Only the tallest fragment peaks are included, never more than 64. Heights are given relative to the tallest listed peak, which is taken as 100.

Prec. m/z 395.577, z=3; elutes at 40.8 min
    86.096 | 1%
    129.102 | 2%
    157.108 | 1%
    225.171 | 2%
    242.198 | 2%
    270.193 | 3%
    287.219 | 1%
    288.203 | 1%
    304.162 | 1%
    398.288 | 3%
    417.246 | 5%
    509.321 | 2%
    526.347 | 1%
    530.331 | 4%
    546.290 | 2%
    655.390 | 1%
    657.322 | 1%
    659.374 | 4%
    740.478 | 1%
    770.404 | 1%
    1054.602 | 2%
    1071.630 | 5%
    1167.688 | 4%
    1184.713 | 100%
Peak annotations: y2+ at 288.203; y3+ at 417.246; y4+ at 530.331; y5+ at 659.374; b2+ at 270.193; b3+ at 398.288; b4+ at 526.347; b5+ at 655.390; y6-NH3+ at 770.404; b4-NH3+ at 509.321; a2+ at 242.198; p+ at 1184.713; Imm-L/I at 86.096
Sequence: RLKQEIERL
Probability: 99%
Runners-up: -
Modifications: none | Formula: C51H93N17O15 | Calculated mass: 1183.7037 Da | Bond coverage: 6 of 8 | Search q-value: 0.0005 | Protein match: DNA damage-inducible transcript 3 protein (DDIT3, P35638) | Neutral mass: 1183.709 Da

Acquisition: Sample: Homo sapiens. The sample: run type: fraction series; strain: SK-N-MC expressing HLA-A*02:01; material: cells; health: Ewing sarcoma; treatment: untreated; extract: HLA class I peptides (bb7.2 immunoprecipitation); fraction: 8. The peptides were measured without protease digestion. Spectra were acquired on Orbitrap Fusion.